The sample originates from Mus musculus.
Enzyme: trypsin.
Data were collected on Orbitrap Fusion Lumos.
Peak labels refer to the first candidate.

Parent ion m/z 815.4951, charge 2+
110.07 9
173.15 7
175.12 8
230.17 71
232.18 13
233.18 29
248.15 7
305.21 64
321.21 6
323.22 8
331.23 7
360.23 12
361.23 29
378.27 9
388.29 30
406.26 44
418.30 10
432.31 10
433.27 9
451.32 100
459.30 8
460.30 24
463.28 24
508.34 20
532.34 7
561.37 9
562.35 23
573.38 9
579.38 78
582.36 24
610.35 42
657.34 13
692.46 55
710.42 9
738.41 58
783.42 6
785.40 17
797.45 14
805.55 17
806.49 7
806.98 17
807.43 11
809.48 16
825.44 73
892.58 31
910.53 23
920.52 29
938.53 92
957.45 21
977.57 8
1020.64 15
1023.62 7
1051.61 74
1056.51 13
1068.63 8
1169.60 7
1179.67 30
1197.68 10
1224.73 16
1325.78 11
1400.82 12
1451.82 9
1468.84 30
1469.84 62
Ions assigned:
m/z 451.32: y1
m/z 579.38: y2
m/z 692.46: y3
m/z 805.55: y4
m/z 892.58: y5
m/z 1020.64: y6
m/z 1224.73: y8
m/z 406.26: b1
m/z 463.28: b2
m/z 610.35: b3
m/z 738.41: b4
m/z 825.44: b5
m/z 938.53: b6
m/z 1051.61: b7
m/z 1179.67: b8
m/z 561.37: y2-H2O
m/z 562.35: y2-NH3
m/z 807.43: b5-H2O
m/z 920.52: b6-H2O
m/z 378.27: a1
m/z 582.36: a3
m/z 710.42: a4
m/z 797.45: a5
m/z 910.53: a6
m/z 1023.62: a7
m/z 806.49: prec-H2O++
m/z 806.98: prec-NH3++
m/z 305.21: tag ion
Call: (tmtpro)-TGFQSLIQK(tmtpro)
Confidence: 99%
Other contenders: none close
Elemental formula: C62[13C]14H126N14[15N]4O20 | Theoretical neutral mass: 1628.9747 Da | Error: +0.6 ppm | Intensity explained: 63% | Observed mass: 1628.976 Da